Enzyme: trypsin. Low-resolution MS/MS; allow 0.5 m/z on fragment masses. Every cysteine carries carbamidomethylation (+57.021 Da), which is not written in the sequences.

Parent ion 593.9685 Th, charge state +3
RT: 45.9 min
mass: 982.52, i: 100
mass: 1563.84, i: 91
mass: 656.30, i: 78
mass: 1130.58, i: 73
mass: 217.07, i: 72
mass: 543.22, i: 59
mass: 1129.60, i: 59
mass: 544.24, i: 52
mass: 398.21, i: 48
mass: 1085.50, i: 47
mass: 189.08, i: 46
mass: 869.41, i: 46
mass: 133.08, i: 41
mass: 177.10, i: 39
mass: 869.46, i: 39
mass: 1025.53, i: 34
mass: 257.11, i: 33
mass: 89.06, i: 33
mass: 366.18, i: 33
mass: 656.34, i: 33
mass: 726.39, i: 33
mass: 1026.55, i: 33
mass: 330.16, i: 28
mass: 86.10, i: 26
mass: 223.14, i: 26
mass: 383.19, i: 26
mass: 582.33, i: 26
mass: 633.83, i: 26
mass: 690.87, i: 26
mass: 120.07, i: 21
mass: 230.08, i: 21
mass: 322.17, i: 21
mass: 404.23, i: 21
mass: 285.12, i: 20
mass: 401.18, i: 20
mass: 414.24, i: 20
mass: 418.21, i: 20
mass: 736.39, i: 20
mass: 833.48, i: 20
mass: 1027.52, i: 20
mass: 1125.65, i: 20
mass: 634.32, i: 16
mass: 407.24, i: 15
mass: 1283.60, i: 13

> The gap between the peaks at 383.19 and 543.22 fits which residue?
With a residue mass of 160.03, cysteine (C) with carbamidomethylation matches the gap of 160.03.

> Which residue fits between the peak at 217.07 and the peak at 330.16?
For a gap of 113.09, the match is leucine or isoleucine (L/I), with residue mass 113.08.

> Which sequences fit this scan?
SELALHFLGGVLCHAR
Certainty: 99%
Runners-up: n/a

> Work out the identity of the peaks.
86.10 immonium L/I
120.07 immonium F
189.08 a2
217.07 b2
330.16 b3
366.18 y3-NH3
383.19 y3
401.18 b4
543.22 y4
633.83 y11++
656.30 y5
726.39 y13++
869.41 y8
982.52 y9
1025.53 b10
1129.60 y10
1563.84 y14

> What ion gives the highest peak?
m/z 982.52 represents y9, namely the last 9 residues (LGGVLCHAR), charge 1+.